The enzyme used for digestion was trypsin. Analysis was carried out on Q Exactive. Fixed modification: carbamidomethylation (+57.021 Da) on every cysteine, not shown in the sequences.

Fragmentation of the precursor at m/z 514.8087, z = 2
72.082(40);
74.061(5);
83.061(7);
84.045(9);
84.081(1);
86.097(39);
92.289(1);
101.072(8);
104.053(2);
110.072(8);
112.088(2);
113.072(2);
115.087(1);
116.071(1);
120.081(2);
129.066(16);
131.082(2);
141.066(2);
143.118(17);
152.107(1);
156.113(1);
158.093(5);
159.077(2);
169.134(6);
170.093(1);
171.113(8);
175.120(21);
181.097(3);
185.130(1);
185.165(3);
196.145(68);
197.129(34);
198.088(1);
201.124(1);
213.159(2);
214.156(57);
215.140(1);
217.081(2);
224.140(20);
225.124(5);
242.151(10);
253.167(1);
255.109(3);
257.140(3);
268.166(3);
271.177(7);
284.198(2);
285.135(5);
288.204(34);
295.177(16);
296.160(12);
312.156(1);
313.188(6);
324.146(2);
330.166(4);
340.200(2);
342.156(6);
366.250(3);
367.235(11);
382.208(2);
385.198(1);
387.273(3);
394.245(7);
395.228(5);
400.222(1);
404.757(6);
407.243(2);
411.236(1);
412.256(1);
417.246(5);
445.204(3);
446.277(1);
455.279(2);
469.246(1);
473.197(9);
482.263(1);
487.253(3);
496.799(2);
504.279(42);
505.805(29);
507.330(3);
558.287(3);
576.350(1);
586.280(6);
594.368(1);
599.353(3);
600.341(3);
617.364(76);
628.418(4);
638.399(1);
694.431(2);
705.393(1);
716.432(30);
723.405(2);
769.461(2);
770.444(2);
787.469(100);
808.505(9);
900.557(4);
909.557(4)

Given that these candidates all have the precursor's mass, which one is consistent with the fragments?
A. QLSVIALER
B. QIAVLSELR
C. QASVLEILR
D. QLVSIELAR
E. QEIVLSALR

Answer: B
A count of matched b and y ions gives 5 for A, 11 for B, 3 for C, 4 for D and 4 for E.

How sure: 0.99
Explained peaks: Imm-V 72.082, Imm-E-H2O 84.045, Imm-L/I 86.097, a(1) 101.072, Imm-R-NH3 112.088, internal-AV-CO 143.118, y(1)-NH3 158.093, internal-AV 171.113, y(1) 175.120, internal-IA 185.130, internal-VL-CO 185.165, internal-LS 201.124, internal-VL 213.159, a(2) 214.156, internal-SE 217.081, b(2)-H2O 224.140, b(2)-NH3 225.124, b(2) 242.151, y(2)-NH3 271.177, internal-IAV 284.198, y(2) 288.204, b(3)-H2O 295.177, b(3)-NH3 296.160, internal-LSE-H2O 312.156, b(3) 313.188, internal-LSE 330.166, b(4)-H2O 394.245, b(4)-NH3 395.228, y(3)-NH3 400.222, b(4) 412.256, y(3) 417.246, y(4)-NH3 487.253, y(4) 504.279, parent-H2O^2 505.805, b(5)-H2O 507.330, b(6)-H2O 594.368, y(5)-H2O 599.353, y(5)-NH3 600.341, y(5) 617.364, y(6) 716.432, b(7)-H2O 723.405, y(7)-H2O 769.461, y(7)-NH3 770.444, y(7) 787.469, y(8) 900.557